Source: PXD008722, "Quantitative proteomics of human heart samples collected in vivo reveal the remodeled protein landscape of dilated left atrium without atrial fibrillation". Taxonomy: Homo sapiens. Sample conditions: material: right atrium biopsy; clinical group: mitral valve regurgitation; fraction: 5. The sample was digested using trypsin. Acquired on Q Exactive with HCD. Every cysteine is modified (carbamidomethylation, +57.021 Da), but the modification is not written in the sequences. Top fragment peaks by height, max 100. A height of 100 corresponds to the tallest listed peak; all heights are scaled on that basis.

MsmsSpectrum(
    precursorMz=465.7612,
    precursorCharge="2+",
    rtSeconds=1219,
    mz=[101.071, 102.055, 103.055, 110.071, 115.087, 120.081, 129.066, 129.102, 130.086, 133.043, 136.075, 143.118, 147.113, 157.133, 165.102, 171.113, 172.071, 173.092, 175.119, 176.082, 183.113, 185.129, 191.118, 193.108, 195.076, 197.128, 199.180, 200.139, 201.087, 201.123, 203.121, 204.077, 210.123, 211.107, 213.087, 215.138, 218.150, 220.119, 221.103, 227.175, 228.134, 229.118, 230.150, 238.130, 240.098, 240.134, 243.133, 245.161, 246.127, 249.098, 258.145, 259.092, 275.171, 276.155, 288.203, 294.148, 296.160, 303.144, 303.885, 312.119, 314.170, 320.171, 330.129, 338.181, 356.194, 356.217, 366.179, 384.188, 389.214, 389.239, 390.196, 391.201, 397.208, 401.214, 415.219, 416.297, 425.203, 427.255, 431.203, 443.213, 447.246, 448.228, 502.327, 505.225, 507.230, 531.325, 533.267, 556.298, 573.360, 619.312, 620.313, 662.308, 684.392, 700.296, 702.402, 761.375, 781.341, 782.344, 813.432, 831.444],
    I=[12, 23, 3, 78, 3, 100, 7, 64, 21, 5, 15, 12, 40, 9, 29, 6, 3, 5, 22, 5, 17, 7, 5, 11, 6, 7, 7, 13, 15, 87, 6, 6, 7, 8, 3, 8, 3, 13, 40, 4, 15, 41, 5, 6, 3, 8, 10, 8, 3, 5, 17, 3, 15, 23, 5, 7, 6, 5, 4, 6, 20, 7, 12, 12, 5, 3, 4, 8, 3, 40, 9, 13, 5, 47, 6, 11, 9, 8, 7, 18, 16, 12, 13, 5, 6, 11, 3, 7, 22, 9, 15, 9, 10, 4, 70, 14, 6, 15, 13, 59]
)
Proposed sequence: VEEAILEK
Confidence in the match: 99%
PTMs: none; Molecular formula: C41H71N9O15; Precursor error: +0.9 ppm; Matched intensity: 42%; Backbone bonds with an ion: 7 of 7; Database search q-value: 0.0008; Taxon: Homo sapiens; Measured neutral mass: 929.508 Da
Identified fragments: 147.113 -> y1, 276.155 -> y2, 389.239 -> y3, 502.327 -> y4, 573.360 -> y5, 702.402 -> y6, 831.444 -> y7, 229.118 -> b2, 129.102 -> y1-H2O, 130.086 -> y1-NH3, 258.145 -> y2-H2O, 684.392 -> y6-H2O, 813.432 -> y7-H2O, 211.107 -> b2-H2O, 201.123 -> a2, 296.160 -> EAI-H2O internal, 312.119 -> EEA-H2O internal, 314.170 -> EAI internal, 330.129 -> EEA internal, 356.217 -> ILE internal, 427.255 -> EAIL internal, 443.213 -> EEAI internal, 102.055 -> Imm-E